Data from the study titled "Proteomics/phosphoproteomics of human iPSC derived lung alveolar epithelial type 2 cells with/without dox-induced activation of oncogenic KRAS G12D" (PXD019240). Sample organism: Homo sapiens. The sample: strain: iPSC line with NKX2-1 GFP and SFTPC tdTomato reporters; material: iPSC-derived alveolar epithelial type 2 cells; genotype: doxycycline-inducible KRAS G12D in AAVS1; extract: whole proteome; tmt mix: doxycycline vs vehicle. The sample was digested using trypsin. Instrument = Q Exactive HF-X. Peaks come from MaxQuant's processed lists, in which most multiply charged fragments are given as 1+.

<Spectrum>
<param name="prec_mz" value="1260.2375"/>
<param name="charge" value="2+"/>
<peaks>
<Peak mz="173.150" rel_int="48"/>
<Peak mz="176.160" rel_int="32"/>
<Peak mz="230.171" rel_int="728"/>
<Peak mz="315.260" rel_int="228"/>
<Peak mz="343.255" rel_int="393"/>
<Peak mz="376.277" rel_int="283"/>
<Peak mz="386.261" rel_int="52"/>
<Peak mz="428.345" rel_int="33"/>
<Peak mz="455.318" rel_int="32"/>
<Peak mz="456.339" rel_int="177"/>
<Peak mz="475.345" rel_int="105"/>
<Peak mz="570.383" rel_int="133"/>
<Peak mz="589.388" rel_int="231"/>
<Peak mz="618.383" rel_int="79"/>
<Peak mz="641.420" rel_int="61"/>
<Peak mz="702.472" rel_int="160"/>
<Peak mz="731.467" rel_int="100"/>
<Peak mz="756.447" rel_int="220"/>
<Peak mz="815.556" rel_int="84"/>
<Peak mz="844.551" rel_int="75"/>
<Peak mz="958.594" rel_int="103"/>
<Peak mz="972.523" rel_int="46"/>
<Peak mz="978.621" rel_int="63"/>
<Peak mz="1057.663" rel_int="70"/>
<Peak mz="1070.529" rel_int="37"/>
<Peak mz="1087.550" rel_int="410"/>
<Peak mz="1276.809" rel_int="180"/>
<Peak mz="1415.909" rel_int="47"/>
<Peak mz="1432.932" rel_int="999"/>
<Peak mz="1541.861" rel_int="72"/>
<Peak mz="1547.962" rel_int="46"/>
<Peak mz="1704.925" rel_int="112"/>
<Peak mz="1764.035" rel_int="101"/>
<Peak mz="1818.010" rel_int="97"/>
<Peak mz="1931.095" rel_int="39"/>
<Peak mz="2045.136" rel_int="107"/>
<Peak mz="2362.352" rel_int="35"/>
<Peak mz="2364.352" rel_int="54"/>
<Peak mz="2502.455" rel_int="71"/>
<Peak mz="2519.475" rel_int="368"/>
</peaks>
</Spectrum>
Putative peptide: (tmt)-IINADSEDPK(tmt)YIINVK(tmt)
Confidence in the match: 99%
PTMs: a TMT 6/10/11-plex tag on the N-terminus, a TMT 6/10/11-plex tag on K10 and a TMT 6/10/11-plex tag on K16 | Precursor error: -0.4 ppm | Matched intensity: 91% | Protein: 26S proteasome regulatory subunit 7 (PSMC2, P35998) | Neutral mass: 2518.460 Da | Stretches of unproven order: S6-E7, P9-K10
Fragment annotation: [(230.171, "tag ion"), (315.260, "a1"), (343.255, "b1"), (376.277, "y1"), (428.345, "a2"), (455.318, "PK(tmt) internal"), (456.339, "b2"), (475.345, "y2"), (570.383, "b3"), (589.388, "y3"), (618.383, "PK(tmt)Y internal"), (641.420, "b4"), (702.472, "y4"), (731.467, "PK(tmt)YI internal"), (756.447, "b5"), (815.556, "y5"), (844.551, "PK(tmt)YII internal"), (958.594, "PK(tmt)YIIN internal"), (972.523, "b7"), (978.621, "y6"), (1070.529, "b8-NH3"), (1087.550, "b8"), (1415.909, "y8-NH3"), (1432.932, "y8"), (1541.861, "b10"), (1547.962, "y9"), (1704.925, "b11"), (1764.035, "y11"), (1818.010, "b12"), (1931.095, "b13"), (2045.136, "b14"), (2519.475, "prec")]